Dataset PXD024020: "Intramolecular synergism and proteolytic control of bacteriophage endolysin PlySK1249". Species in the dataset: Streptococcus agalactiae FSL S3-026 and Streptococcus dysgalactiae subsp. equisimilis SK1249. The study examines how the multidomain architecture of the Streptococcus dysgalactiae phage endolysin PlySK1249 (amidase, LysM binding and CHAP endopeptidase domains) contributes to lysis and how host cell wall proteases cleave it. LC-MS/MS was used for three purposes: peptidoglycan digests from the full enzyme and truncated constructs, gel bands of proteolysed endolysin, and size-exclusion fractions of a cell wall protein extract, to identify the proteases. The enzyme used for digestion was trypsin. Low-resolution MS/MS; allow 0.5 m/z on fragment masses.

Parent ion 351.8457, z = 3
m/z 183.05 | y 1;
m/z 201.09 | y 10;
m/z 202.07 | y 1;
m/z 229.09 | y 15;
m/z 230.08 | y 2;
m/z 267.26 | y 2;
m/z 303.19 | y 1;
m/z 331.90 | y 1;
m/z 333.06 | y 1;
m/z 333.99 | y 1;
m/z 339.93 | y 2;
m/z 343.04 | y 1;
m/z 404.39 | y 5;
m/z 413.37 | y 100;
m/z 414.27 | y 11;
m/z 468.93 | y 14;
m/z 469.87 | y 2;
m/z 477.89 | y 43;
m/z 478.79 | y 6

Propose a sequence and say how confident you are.
  VEYETEKR - 0.99

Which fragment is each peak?
201.09 a2, 229.09 b2, 267.26 y4++, 404.39 y6-H2O++, 413.37 y6++, 468.93 y7-H2O++, 477.89 y7++

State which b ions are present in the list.
b2.